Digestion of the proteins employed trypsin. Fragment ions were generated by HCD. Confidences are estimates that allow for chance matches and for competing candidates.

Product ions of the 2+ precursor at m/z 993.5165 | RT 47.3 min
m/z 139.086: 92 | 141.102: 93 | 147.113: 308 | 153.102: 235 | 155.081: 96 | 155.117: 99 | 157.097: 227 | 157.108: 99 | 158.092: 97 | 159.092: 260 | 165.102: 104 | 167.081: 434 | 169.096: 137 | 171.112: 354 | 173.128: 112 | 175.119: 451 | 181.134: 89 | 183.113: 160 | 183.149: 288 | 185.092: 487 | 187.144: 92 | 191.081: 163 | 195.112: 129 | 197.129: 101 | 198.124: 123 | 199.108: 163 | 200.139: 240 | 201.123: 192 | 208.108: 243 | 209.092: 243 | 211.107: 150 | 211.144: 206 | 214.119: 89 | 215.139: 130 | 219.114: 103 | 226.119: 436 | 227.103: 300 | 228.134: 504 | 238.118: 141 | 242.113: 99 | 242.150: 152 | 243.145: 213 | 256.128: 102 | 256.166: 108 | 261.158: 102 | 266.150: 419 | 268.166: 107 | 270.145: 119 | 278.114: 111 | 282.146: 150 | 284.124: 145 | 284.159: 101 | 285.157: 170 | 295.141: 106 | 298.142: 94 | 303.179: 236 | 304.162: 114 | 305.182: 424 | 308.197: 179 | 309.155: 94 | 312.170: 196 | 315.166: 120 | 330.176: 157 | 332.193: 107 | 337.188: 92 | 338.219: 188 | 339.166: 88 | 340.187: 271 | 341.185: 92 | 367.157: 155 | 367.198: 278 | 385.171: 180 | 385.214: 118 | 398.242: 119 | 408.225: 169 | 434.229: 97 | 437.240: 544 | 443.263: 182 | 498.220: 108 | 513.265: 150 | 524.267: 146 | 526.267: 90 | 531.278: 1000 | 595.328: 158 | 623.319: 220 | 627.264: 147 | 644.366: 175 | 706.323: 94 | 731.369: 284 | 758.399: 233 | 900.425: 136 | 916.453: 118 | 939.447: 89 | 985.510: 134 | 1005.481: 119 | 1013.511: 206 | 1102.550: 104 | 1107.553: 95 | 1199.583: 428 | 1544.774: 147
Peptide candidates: {"KNISPPLEWYNLPEGTK": 0.99}
Modifications: none; Calculated monoisotopic mass: 1985.0258 Da; Backbone bonds with an ion: 9 of 16; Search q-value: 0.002; Neutral mass: 1985.018 Da; Stretches of unproven order: K1-N2, I3-S4, P5-E8, W9-Y10, G15-T16
Fragment assignments: y1 (147.113), y3 (305.182), y4 (434.229), y5 (531.278), y6 (644.366), y7 (758.399), y9 (1107.553), b2 (243.145), b4 (443.263), y5-H2O (513.265), b2-NH3 (226.119), b3-H2O (338.219), W immonium (159.092)